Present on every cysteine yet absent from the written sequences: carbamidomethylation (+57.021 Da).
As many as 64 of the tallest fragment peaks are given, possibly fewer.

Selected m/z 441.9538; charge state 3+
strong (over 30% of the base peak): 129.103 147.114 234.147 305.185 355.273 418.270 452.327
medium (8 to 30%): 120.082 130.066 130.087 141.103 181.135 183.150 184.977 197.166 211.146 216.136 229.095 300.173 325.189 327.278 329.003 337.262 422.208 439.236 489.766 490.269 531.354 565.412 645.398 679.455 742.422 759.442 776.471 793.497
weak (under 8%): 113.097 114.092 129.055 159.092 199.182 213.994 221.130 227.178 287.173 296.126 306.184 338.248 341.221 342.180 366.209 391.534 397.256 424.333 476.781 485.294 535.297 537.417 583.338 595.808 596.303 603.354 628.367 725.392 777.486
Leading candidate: KILPLNNLLASK (99%)
Mods: none
Formula: C61H110N16O16
Explained intensity: 77%
From protein: Gamma-aminobutyric acid receptor subunit alpha-3 (GABRA3, P34903)
Location: 134-145
Precursor neutral mass: 1322.840 Da
Order taken from the database: K1-L3
Peak identities:
mz,ion
147.11,y1
234.15,y2
305.19,y3
418.27,y4
531.35,y5
645.40,y6
759.44,y7
485.29,y9++
355.27,b3
452.33,b4
565.41,b5
679.46,b6
793.50,b7
397.26,b7++
129.10,y1-H2O
130.09,y1-NH3
216.14,y2-H2O
287.17,y3-H2O
628.37,y6-NH3
742.42,y7-NH3
476.78,y9-NH3++
337.26,b3-H2O
338.25,b3-NH3
776.47,b7-NH3
327.28,a3
424.33,a4
537.42,a5
183.15,int(LP-CO)
199.18,int(IL-CO)
211.15,int(LP)
227.18,int(IL)
229.10,int(NN)
325.19,int(PLN)
341.22,int(NLL)
342.18,int(LNN)
439.24,int(PLNN)

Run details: organism=Homo sapiens. Fragment ions were generated by HCD.